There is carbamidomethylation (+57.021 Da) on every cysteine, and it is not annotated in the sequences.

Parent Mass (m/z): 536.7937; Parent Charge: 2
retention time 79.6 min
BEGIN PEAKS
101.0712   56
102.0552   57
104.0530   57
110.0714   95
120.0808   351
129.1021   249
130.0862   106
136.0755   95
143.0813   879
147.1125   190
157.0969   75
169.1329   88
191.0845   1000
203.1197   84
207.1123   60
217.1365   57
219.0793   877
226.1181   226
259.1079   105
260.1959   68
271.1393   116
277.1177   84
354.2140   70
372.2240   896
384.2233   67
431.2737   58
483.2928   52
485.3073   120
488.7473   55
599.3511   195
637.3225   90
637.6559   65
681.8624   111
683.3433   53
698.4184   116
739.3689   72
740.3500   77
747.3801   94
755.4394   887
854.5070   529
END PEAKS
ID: SMVGVNLPQK (confidence 0.99)
Modifications: none | Theoretical neutral mass: 1071.5747 Da | Bonds covered: 7 of 9 | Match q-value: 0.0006 | From protein: Phosphoglycerate kinase 1 (PGK1, P00558) | Position in protein: 175-184 | Species: Homo sapiens | Precursor neutral mass: 1071.573 Da | Specificity: one end was not made by the enzyme | Order not fixed by the main ion series: S1-M2, P8-Q9
Fragment assignments: a2+ 191.0845 | y3+ 372.2240 | y7+ 755.4394 | b2+ 219.0793 | y8+ 854.5070 | y1-H2O+ 129.1021 | internal PQ 226.1181 | y5+ 599.3511 | y1+ 147.1125 | y4+ 485.3073 | internal GVN 271.1393 | y6+ 698.4184 | y1-NH3+ 130.0862 | internal VG 157.0969 | y3-H2O+ 354.2140 | internal GVNL 384.2233 | Imm-M 104.0530 | Imm-Q 101.0712

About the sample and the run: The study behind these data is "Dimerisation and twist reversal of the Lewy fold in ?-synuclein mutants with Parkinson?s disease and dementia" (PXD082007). The biological material was derived from Homo sapiens. Conditions of this sample: material: brain; extract: sarkosyl-insoluble fraction; method: label-free LC-MS/MS, Q Exactive Plus. Protein cleavage by trypsin. Fragmentation method: HCD.